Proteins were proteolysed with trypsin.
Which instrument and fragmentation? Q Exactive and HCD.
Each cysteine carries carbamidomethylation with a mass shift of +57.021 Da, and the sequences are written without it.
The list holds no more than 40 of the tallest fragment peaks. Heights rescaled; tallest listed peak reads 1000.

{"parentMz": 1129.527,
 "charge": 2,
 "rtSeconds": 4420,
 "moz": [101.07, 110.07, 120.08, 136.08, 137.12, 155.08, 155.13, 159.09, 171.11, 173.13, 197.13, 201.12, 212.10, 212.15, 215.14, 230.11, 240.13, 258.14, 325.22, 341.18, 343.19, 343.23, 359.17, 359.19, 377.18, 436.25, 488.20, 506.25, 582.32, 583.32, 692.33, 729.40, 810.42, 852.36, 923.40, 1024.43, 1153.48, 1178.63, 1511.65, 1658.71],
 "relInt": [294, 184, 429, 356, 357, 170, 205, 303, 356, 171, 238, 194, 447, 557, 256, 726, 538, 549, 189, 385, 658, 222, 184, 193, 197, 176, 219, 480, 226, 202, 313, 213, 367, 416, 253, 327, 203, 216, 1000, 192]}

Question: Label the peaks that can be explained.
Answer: 155.13: y1, 212.15: y2, 343.19: y3, 506.25: y4, 692.33: y5, 852.36: y6, 923.40: y7, 1024.43: y8, 1153.48: y9, 1511.65: y12, 1658.71: y13, 171.11: b2, 258.14: b3, 137.12: y1-H2O, 240.13: b3-H2O, 582.32: b6-H2O, 583.32: b6-NH3, 729.40: b7-H2O, 173.13: internal-SL-CO, 197.13: internal-LT-H2O, 201.12: internal-SL, 212.10: internal-PN, 215.14: internal-LT, 230.11: internal-TQ, 359.17: internal-FPN, 359.19: internal-GSLT, 377.18: internal-TQF, 101.07: Imm-Q, 120.08: Imm-F, 136.08: Imm-Y, 159.09: Imm-W

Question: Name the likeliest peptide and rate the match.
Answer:
1. LGSLTQFPNFETACWYMGK[+8.0142] | 0.99